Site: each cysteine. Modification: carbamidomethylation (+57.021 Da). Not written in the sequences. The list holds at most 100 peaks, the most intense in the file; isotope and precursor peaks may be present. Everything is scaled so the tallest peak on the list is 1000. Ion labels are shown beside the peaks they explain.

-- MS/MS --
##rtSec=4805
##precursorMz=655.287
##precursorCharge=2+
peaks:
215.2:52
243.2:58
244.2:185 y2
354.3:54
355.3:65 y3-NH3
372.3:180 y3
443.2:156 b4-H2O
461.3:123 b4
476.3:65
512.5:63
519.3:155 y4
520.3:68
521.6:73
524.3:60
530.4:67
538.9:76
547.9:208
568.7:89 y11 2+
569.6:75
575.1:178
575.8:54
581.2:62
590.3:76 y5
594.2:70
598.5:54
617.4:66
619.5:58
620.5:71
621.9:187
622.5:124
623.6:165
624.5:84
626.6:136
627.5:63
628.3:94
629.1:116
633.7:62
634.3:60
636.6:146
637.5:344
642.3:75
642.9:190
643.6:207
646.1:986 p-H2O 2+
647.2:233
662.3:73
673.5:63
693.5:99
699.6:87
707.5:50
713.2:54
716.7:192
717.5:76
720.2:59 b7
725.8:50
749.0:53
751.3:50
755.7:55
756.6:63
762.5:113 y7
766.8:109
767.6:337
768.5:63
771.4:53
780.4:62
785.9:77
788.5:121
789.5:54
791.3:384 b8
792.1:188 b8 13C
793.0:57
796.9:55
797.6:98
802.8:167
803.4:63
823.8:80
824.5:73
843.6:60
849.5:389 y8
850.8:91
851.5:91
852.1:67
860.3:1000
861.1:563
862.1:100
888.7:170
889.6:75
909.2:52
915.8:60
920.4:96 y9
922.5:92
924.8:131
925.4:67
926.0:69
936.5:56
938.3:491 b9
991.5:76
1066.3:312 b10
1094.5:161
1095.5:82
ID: (+42.01)-MDTASDGAFQPK [99%]
Monoisotopic mass: 1308.5656 Da
Intensity explained: 30%
Bonds covered: 8 of 11
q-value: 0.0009
Observed mass: 1308.559 Da
Order not shown by the fragments: D2-T3, D6-G7, P11-K12

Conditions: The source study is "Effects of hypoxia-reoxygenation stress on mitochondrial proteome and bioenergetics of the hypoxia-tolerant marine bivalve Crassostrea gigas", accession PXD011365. Source organism: Magallana gigas. The sample: material: gill mitochondria; extract: phosphoprotein-enriched mitochondrial proteins. Proteolysis: trypsin. The spectra were recorded with CID fragmentation. MS2 resolution: low (0.5 m/z tolerance).